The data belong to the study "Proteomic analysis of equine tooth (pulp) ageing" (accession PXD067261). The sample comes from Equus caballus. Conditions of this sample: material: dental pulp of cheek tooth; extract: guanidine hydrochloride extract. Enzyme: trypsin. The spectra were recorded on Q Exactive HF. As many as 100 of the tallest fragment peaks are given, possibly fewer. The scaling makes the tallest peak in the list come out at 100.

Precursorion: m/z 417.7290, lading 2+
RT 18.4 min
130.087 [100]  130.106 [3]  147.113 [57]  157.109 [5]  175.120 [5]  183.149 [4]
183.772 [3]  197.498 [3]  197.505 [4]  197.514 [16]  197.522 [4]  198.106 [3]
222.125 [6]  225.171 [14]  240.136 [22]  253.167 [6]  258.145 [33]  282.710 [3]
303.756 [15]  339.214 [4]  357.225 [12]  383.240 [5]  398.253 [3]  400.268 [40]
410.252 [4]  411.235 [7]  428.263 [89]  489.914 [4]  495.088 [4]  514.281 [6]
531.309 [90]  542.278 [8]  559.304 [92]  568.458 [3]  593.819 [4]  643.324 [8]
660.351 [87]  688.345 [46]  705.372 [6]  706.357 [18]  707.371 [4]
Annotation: 147.113 (y1 +K); 357.225 (b3 +RLS); 428.263 (b4 +A); 559.304 (b5 +M); 688.345 (b6 +E); 130.087 (y1-NH3); 258.145 (y2-H2O); 253.167 (b2-NH3); 339.214 (b3-H2O); 410.252 (b4-H2O); 411.235 (b4-NH3); 542.278 (b5-NH3); 400.268 (a4); 531.309 (a5); 660.351 (a6)
Top hit: RLSAMEK 95%
Calculated monoisotopic mass: 833.4429 Da
Mass error: +0.6 ppm
Intensity explained: 79%
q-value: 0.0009
Organism: Equus caballus
Order not shown by the fragments: R1-S3